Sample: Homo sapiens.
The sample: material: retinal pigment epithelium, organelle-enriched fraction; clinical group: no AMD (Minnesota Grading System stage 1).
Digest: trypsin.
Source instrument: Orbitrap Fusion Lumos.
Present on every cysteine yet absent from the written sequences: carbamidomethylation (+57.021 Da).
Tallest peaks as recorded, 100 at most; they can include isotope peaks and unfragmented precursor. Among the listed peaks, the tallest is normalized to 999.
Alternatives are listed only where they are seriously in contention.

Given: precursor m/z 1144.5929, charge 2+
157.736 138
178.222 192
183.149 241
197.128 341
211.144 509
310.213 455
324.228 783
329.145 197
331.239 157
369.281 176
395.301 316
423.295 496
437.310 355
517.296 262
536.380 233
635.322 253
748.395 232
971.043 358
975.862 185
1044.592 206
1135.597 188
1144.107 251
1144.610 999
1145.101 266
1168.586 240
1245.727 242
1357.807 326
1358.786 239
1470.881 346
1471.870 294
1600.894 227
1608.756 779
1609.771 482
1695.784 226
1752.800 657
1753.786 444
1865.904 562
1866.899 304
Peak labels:
* 183.149 = PL-CO internal
* 197.128 = b2
* 211.144 = PL internal
* 310.213 = b3
* 324.228 = PLI internal
* 395.301 = a4
* 423.295 = b4
* 437.310 = PLIL internal
* 536.380 = b5
* 635.322 = y5
* 748.395 = y6
* 1135.597 = prec-H2O^2+
* 1168.586 = y9
* 1608.756 = y13
* 1609.771 = y13 13C
* 1695.784 = y14
* 1752.800 = y15
* 1865.904 = y16
* 1866.899 = y16 13C
Sequences that fit:
* VPLILGSPEDVQEYLTCVQK - 90%
Precursor error: -2.5 ppm
Share of listed intensity explained: 58%
Bond coverage: 9 of 19
From protein: Fructose-1,6-bisphosphatase isozyme 2 (FBP2, O00757)
Position in protein: 315-334
Measured neutral mass: 2287.171 Da
Residues the ladder does not order: V1-P2, P8-V11, Q12-Y14, T16-K20